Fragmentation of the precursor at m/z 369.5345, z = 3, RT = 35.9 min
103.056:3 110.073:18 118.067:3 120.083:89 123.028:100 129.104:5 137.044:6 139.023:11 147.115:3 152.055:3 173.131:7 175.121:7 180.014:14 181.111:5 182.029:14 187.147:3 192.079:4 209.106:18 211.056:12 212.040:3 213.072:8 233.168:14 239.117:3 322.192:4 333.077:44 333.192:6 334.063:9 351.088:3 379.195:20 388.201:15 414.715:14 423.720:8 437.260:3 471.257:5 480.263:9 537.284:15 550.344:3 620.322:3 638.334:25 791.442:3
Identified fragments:
mz,ion
175.121,y1 +R
333.192,y3 +GT
480.263,y4 +F
537.284,y5 +G
638.334,y6 +T
388.201,y7++ +H
423.720,y8++ +A
620.322,y6-H2O
379.195,y7-H2O++
414.715,y8-H2O++
471.257,y9-H2O++
233.168,a2
181.111,internal AH-CO
209.106,internal AH
239.117,internal HT
322.192,internal LAH
110.073,immonium H
120.083,immonium F
Possible sequences: {"FLAHTGFGTR": "99%"}
Mass error: +13.3 ppm | Matched intensity: 51% | Bond coverage: 7 of 9 | Observed mass: 1105.582 Da | Order not fixed by the main ion series: F1-L2, G8-T9

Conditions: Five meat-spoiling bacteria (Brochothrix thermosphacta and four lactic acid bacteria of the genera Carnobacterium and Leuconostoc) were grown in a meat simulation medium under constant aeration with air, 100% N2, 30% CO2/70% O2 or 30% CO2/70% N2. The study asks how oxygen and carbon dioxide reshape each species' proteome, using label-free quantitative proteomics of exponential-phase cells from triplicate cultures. Sample details: material: bacterial cells; medium: meat simulation medium; time: exponential growth phase. Cleaved with trypsin. Instrument: Q Exactive HF-X, HCD.